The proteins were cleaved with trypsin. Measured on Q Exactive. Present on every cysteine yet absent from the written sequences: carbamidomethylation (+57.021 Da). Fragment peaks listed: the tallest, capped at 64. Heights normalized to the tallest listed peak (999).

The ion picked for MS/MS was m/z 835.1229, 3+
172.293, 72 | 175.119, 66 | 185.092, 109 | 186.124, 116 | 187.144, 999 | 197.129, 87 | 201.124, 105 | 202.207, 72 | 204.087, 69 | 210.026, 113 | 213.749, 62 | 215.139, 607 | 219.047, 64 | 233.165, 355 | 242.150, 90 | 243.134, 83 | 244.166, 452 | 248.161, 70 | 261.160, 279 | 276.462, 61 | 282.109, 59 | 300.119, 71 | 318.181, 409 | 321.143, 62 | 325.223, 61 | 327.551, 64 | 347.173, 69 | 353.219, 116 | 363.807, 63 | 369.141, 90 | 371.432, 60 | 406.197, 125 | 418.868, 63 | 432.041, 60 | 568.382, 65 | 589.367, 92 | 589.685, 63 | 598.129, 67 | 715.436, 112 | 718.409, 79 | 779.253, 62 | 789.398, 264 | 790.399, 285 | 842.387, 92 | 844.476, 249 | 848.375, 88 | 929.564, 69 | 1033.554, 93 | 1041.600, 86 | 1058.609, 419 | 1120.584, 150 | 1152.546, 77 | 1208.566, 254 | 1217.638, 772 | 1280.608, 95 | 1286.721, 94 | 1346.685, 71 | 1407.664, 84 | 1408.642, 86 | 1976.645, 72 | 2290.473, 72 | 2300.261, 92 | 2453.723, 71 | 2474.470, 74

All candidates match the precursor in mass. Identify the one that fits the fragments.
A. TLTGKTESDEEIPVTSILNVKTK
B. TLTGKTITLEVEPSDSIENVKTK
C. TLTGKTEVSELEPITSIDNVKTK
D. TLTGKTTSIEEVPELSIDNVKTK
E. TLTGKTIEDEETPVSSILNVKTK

Option B, TLTGKTITLEVEPSDSIENVKTK. Ion types: b and y; matched: 3 for A, 12 for B, 3 for C, 3 for D and 5 for E.

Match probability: 0.99
Matched peaks: internal-PS 185.092, internal-GK 186.124, a2 187.144, b2-H2O 197.129, internal-SI 201.124, b2 215.139, b5-H2O++ 242.150, internal-LE 243.134, y2 248.161, internal-PSD-H2O 282.109, internal-PSD 300.119, y5 589.367, b7 715.436, y6 718.409, b9 929.564, y9 1033.554, b10 1058.609, y10 1120.584, y11 1217.638, b12 1286.721, y12 1346.685